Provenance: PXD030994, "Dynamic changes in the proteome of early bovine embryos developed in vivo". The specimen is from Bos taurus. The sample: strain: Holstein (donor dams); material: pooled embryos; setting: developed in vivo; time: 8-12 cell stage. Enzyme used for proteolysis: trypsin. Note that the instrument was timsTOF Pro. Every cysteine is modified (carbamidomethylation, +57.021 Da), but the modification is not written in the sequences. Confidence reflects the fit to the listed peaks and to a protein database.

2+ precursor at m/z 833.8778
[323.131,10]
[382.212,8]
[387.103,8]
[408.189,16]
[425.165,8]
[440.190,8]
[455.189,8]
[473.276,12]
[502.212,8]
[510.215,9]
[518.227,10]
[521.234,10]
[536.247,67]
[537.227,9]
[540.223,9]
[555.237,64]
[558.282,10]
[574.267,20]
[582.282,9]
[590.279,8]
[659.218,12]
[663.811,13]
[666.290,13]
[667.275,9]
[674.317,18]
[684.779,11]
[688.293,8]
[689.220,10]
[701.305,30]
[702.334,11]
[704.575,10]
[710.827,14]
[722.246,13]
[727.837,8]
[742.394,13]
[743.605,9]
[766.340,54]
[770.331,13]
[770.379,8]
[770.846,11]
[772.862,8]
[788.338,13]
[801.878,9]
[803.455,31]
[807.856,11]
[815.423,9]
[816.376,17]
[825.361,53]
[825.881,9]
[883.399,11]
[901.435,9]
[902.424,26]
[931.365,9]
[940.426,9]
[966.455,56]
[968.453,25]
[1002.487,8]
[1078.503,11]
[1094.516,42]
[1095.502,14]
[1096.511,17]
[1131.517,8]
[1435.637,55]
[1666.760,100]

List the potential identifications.
DVEGTAQSLTEQM(ox)NK
How sure: confident

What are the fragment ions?
ion	m/z
y3	408.189
b5	502.212
y4	536.247
b6-H2O	555.237
y10-H2O++	574.267
b7	701.305
y6	766.340
b8-H2O	770.331
b8	788.338
precursor-CH4SO++	801.878
y7-CH4SO	815.423
precursor-NH3++	825.361
b9-H2O	883.399
b9	901.435
y8	966.455
b10	1002.487
y9	1094.516
b11	1131.517
y13-NH3	1435.637
precursor	1666.760

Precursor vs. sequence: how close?
Compared with the calculated m/z (833.8831), the error amounts to -6.3 ppm.

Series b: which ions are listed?
b5, b7, b8, b9, b10 and b11.

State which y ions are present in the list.
y3, y4, y6, y8 and y9.